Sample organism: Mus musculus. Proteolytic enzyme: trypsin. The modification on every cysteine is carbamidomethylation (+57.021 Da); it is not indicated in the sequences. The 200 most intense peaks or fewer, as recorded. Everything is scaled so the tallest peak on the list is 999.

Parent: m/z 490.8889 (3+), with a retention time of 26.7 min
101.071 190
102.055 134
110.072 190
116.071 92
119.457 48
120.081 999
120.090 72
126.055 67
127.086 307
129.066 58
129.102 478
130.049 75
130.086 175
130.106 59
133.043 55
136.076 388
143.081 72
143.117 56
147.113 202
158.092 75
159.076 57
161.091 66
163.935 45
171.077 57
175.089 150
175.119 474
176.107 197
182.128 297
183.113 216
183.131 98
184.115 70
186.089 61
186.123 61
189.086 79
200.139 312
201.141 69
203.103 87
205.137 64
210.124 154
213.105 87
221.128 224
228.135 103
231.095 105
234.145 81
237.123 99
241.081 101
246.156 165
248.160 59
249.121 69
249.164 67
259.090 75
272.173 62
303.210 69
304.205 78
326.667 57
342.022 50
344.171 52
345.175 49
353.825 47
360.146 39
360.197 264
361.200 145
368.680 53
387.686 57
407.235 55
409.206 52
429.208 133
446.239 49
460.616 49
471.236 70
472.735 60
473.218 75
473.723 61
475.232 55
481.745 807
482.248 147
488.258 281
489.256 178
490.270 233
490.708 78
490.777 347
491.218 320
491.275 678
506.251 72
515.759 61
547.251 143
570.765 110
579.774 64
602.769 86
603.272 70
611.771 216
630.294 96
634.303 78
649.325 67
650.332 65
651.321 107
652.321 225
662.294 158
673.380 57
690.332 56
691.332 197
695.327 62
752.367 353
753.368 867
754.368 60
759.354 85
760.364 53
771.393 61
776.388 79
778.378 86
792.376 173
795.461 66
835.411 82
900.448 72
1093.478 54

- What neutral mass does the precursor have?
  Applying (m/z − 1.00728) × 3 yields 1469.645 Da.

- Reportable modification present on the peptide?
  Yes - oxidation on M9.

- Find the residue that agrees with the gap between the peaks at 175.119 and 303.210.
  Measured gap 128.091 versus residue mass 128.095: a match to lysine (K).

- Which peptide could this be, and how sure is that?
  FTEEEEQQM[+15.9949]KR (confidence 98%)

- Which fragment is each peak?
  Imm-Q (101.071), Imm-E (102.055), Imm-F (120.081), y1-NH3 (158.092), y1 (175.119), a2 (221.128), b2 (249.121), y2 (303.210), y6-H2O++ (409.206), y8++ (547.251), y9-CH4SO++ (579.774), y9-H2O++ (602.769), y9-H2O++ isotope (603.272), y9++ (611.771), y10-CH4SO++ (630.294), y10++ (662.294), y6 (835.411), y7-CH4SO (900.448), y8 (1093.478)

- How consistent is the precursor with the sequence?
  The deviation from the calculated m/z of 490.8892 is -0.5 ppm.

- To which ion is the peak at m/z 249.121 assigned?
  It is b2 at m/z 249.121: the first 2 residues (FT), charge 1+.

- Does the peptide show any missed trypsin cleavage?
  The enzyme failed to cut after K10, giving a count of 1.